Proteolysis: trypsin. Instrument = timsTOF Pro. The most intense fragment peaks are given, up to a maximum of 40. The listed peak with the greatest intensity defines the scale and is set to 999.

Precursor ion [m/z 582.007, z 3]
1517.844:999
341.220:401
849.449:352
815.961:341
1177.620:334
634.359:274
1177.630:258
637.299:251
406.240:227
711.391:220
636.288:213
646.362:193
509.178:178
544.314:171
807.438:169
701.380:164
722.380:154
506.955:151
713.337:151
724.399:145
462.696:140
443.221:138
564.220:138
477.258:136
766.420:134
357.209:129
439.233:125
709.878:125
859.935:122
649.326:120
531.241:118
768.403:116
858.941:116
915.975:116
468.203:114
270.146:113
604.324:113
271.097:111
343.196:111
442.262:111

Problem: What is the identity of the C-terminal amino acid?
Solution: K, that is, lysine.

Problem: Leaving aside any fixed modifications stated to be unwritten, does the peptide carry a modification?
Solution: No, there is none to report.

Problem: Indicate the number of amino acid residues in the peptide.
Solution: Residue count: 15.

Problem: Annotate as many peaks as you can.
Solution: int. LVQ = 341.22, int. QIT = 343.20, y3 = 406.24, int. VQIT = 442.26, int. NLQS = 443.22, y14+++ = 544.31, y5 = 634.36, y12-NH3++ = 701.38, y12++ = 709.88, y14-NH3++ = 807.44, y14++ = 815.96, y7 = 849.45, y10 = 1177.62, y13 = 1517.84

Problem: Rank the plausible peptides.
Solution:
- ILVQITNLQSIDKMK, 0.99